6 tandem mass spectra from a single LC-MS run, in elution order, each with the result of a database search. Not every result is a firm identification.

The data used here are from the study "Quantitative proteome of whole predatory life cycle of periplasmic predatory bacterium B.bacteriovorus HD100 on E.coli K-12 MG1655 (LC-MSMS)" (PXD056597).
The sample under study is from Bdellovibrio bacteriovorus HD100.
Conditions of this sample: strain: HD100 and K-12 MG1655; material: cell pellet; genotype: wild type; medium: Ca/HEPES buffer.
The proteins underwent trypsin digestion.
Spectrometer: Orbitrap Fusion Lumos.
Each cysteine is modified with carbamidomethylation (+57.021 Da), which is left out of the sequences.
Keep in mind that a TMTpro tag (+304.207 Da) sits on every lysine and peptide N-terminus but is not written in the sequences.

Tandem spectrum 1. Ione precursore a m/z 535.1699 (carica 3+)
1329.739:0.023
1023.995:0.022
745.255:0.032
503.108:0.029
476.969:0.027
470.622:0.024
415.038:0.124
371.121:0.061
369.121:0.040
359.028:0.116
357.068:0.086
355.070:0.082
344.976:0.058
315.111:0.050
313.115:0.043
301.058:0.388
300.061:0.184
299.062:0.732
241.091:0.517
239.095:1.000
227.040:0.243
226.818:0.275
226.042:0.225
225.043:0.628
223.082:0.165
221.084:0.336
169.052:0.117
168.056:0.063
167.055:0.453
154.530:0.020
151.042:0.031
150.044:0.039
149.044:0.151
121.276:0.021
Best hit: no peptide assigned
Neutral mass: 1602.488 Da

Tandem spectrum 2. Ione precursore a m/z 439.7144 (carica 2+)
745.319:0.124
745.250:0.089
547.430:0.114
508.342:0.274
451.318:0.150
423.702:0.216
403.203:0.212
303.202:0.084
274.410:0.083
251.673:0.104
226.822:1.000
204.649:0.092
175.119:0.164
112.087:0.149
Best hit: no confident match
Neutral mass: 877.414 Da

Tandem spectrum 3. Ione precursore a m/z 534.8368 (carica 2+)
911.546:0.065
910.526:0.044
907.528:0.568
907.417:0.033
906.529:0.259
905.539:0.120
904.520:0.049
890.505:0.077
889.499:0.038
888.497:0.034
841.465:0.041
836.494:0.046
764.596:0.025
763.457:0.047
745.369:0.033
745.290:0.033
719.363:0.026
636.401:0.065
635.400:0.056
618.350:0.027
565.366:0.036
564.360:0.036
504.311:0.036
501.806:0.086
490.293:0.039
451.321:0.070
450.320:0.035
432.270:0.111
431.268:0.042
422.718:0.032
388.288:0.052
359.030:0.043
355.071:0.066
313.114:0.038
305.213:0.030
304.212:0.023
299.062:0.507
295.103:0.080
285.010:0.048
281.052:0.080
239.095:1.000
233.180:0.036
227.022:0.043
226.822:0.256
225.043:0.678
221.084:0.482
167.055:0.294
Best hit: no peptide assigned
Neutral mass: 1067.659 Da

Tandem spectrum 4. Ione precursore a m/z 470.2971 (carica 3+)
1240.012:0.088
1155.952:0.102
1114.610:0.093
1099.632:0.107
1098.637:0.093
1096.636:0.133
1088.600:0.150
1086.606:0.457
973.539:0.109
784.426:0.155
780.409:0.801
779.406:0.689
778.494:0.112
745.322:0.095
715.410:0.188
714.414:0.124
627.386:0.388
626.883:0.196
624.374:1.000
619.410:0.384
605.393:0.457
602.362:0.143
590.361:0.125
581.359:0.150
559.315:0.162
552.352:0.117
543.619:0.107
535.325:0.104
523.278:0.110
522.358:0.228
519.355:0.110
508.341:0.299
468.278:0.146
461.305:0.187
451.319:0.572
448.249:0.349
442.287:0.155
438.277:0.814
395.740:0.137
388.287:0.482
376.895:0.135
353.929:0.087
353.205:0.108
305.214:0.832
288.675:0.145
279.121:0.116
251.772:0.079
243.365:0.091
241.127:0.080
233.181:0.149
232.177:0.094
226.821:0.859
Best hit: unknown
Neutral mass: 1407.869 Da

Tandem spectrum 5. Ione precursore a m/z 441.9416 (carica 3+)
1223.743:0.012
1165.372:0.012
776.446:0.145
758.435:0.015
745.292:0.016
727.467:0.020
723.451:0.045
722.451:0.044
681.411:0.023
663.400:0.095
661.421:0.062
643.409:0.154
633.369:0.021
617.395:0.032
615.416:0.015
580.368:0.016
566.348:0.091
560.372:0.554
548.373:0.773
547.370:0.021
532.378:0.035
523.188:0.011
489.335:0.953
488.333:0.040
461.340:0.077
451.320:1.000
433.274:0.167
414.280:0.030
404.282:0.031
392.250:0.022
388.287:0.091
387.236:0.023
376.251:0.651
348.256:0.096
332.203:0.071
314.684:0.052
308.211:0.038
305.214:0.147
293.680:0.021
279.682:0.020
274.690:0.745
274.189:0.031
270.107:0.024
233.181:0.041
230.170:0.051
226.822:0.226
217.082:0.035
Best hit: ALATDPK
P(correct): 85%
Mods: only the fixed ones
Molecular formula: C47[13C]14H104N10[15N]4O17
Mass error: -1.9 ppm
Explained intensity: 81%
Neutral mass: 1322.803 Da
Order taken from the database: none
Labelled peaks:
451.320: y(1)
548.373: y(2)
274.690: y(2)^2
663.400: y(3)
332.203: y(3)^2
376.251: b(1)
489.335: b(2)
560.372: b(3)
661.421: b(4)
776.446: b(5)
643.409: b(4)-18
758.435: b(5)-18
348.256: a(1)
461.340: a(2)
532.378: a(3)
217.082: TD internal
305.214: tag ion

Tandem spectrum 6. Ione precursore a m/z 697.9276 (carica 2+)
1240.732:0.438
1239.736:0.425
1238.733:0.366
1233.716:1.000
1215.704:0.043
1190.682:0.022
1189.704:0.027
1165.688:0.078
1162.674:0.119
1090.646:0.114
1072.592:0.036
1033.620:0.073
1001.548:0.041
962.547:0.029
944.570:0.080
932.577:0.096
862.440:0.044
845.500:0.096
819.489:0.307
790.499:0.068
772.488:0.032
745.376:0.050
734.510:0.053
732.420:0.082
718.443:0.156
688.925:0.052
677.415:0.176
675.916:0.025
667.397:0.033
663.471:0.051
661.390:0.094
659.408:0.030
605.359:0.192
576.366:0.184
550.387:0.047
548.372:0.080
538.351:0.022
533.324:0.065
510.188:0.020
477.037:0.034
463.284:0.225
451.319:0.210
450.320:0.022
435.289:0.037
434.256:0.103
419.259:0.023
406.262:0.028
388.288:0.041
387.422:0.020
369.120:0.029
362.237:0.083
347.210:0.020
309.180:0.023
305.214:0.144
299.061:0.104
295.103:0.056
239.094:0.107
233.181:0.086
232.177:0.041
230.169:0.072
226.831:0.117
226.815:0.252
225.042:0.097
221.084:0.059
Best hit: GTLPSPSK
P(correct): 65%
Neutral mass: 1393.841 Da
Labelled peaks:
451.319: y(1)
538.351: y(2)
819.489: y(5)
932.577: y(6)
1033.620: y(7)
362.237: b(1)
463.284: b(2)
576.366: b(3)
435.289: a(2)
548.372: a(3)
688.925: precursor-18^2
305.214: tag ion
Probably mixed in: EVQALVK, 2+, precursor 697.95. Ions: b(2) 533.324, y(2) 550.387, y(3) 663.471, b(4) 732.420, y(4) 734.510, b(5) 845.500, b(6) 944.570